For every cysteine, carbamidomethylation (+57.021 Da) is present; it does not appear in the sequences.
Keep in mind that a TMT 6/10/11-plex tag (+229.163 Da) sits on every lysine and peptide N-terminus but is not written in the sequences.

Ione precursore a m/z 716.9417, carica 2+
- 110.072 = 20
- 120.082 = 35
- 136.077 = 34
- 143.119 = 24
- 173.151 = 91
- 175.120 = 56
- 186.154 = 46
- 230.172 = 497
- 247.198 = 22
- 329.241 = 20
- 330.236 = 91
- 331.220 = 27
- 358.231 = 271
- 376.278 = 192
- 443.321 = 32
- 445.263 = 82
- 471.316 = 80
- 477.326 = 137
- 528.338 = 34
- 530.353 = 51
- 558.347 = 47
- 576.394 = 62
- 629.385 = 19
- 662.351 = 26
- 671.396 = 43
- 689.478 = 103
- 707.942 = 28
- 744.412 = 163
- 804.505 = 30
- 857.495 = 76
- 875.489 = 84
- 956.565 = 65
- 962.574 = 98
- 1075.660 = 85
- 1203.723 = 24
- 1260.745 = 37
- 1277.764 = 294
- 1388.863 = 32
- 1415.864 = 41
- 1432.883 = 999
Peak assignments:
ion	m/z
y1	376.28
y2	477.33
y3	576.39
y4	689.48
y5	804.51
y7	962.57
y8	1075.66
b1	358.23
b2	471.32
b3	528.34
b4	629.39
b5	744.41
b6	857.50
b7	956.57
a1	330.24
a2	443.32
precursor-18^2+	707.94
precursor	1432.88
intact tag	230.17
Top hit: QIGTDLVTK - secure, 99%
Mods: only the fixed ones; Calculated monoisotopic mass: 1431.8703 Da; Precursor error: -1.0 ppm; Matched intensity: 73%; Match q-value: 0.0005; Protein's organism: Cupriavidus necator; Neutral mass: 1431.869 Da; Order not shown by the fragments: none

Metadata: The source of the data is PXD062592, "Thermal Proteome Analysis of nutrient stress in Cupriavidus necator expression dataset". Sampled organism(s): Cupriavidus necator H16. Sample conditions: strain: H16; material: cells. Digestion: trypsin. Spectra from Q Exactive. Fragment m/z values are singly charged equivalents where a charge could be assigned, and as recorded otherwise.